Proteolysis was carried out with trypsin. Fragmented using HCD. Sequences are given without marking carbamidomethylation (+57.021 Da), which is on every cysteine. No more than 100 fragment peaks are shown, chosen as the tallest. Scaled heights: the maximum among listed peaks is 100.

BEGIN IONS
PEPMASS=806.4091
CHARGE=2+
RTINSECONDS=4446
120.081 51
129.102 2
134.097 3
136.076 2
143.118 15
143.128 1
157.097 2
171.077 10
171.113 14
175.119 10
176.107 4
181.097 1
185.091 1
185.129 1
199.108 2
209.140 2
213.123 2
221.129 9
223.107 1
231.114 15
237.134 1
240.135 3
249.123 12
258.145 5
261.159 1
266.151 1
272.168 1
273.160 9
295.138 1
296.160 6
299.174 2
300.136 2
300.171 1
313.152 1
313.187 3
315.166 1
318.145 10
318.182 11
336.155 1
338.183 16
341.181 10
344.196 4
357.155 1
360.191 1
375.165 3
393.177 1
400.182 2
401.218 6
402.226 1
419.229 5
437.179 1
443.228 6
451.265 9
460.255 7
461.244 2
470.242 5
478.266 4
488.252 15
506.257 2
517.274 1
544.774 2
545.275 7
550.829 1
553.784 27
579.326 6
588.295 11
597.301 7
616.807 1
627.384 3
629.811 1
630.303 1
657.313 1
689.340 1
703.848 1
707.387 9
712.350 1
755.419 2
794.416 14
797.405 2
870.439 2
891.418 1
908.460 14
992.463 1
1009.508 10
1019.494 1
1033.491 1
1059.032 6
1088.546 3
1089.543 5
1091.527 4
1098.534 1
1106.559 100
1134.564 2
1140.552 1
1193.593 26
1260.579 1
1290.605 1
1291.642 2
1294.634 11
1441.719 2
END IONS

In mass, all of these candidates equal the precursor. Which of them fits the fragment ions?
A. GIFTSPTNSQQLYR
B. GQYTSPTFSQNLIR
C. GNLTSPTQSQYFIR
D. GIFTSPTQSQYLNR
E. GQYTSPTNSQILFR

A. Matches (b and y ions) = 19 for A, 1 for B, 1 for C, 13 for D and 1 for E.

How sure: firm
Matched peaks:
m/z 175.119: y1
m/z 338.183: y2
m/z 451.265: y3
m/z 579.326: y4
m/z 707.387: y5
m/z 794.416: y6
m/z 908.460: y7
m/z 1009.508: y8
m/z 1106.559: y9
m/z 553.784: y9(2+)
m/z 1193.593: y10
m/z 597.301: y10(2+)
m/z 1294.634: y11
m/z 1441.719: y12
m/z 171.113: b2
m/z 318.182: b3
m/z 419.229: b4
m/z 506.257: b5
m/z 1033.491: b10
m/z 1088.546: y9-H2O
m/z 1089.543: y9-NH3
m/z 544.774: y9-H2O(2+)
m/z 545.275: y9-NH3(2+)
m/z 588.295: y10-H2O(2+)
m/z 712.350: y12-H2O(2+)
m/z 300.171: b3-H2O
m/z 401.218: b4-H2O
m/z 488.252: b5-H2O
m/z 143.118: a2
m/z 478.266: a5
m/z 797.405: prec-H2O(2+)
m/z 157.097: internal SP-CO
m/z 181.097: internal PT-H2O
m/z 185.091: internal SP
m/z 199.108: internal PT
m/z 221.129: internal FT-CO
m/z 231.114: internal FT-H2O
m/z 249.123: internal FT
m/z 261.159: internal IF
m/z 295.138: internal PTN-H2O
m/z 313.152: internal PTN
m/z 318.145: internal FTS-H2O
m/z 336.155: internal FTS
m/z 400.182: internal SPTN
m/z 120.081: imm. F
m/z 136.076: imm. Y